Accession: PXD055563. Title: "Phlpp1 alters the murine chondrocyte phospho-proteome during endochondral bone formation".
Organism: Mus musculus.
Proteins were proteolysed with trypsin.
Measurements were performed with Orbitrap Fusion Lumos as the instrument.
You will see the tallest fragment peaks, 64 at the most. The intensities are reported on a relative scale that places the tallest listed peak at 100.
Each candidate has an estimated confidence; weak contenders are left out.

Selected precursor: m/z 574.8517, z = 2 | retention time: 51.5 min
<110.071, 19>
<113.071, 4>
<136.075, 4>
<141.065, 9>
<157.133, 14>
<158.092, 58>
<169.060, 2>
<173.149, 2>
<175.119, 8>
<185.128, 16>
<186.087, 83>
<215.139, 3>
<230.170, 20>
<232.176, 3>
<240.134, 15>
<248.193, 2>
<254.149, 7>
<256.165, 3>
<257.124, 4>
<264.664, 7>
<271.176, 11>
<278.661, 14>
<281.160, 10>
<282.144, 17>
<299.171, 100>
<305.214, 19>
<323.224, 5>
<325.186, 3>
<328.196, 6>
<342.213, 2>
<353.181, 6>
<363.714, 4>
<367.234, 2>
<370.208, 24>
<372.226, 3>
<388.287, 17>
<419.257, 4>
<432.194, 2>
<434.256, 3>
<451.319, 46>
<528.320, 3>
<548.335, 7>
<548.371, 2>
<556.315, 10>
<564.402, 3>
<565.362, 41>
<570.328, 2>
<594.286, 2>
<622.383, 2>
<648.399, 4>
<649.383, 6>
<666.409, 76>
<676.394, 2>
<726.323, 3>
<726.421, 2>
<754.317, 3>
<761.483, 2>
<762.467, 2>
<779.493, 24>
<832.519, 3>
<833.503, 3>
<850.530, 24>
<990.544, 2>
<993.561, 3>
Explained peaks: 451.319 [y1 +K(+304.21)] | 565.362 [y2 +N] | 666.409 [y3 +T] | 779.493 [y4 +I] | 850.530 [y5 +A] | 186.087 [b2 +NA] | 299.171 [b3 +I] | 370.208 [b4 +A] | 548.335 [y2-17] | 648.399 [y3-18] | 649.383 [y3-17] | 761.483 [y4-18] | 762.467 [y4-17] | 832.519 [y5-18] | 833.503 [y5-17] | 169.060 [b2-17] | 281.160 [b3-18] | 282.144 [b3-17] | 353.181 [b4-17] | 158.092 [a2] | 271.176 [a3] | 342.213 [a4] | 157.133 [int(AI-28)] | 185.128 [int(AI)] | 215.139 [int(IT)] | 256.165 [int(AIA)] | 305.214 [tag ion]
Ranked matches:
1) NAIAITNK(+304.21) (99%)
Mass error: +0.2 ppm | Explained intensity: 75% | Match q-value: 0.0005 | Protein match: Stromal membrane-associated protein 1 (Smap1, Q91VZ6) | Location: 132-139 | Taxon: Mus musculus